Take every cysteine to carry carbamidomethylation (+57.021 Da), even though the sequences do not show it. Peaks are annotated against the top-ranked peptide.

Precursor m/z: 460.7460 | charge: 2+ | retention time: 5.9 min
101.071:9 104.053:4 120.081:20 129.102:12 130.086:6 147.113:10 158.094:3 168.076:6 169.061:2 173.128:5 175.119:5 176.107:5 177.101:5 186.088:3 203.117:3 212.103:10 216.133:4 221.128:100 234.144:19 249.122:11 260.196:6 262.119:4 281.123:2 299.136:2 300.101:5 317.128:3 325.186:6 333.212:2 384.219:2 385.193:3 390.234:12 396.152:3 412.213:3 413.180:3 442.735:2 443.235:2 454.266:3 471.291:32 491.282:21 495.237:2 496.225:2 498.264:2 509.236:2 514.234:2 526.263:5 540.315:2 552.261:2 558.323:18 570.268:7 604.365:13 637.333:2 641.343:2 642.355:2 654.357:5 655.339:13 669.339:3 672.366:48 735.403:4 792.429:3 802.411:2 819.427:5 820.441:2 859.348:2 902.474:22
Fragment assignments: {"147.113": "y1", "260.196": "y2", "471.291": "y4", "558.323": "y5", "672.366": "y6", "819.427": "y7", "249.122": "b2", "129.102": "y1-H2O", "130.086": "y1-NH3", "454.266": "y4-NH3", "540.315": "y5-H2O", "654.357": "y6-H2O", "655.339": "y6-NH3", "802.411": "y7-NH3", "221.128": "a2", "212.103": "int PN", "262.119": "int FN", "281.123": "int NSP-H2O", "299.136": "int NSP", "325.186": "int PNL", "413.180": "int NSPN", "120.081": "imm F"}
Best hit: TFNSPNLK - secure, 99%
Elemental formula: C41H65N11O13
Calculated monoisotopic mass: 919.4763 Da
Matched intensity: 61%
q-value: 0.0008
Neutral mass: 919.477 Da

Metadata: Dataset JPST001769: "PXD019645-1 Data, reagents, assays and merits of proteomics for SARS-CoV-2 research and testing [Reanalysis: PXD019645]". The digest was prepared with trypsin. Note that the instrument was Orbitrap Fusion Lumos.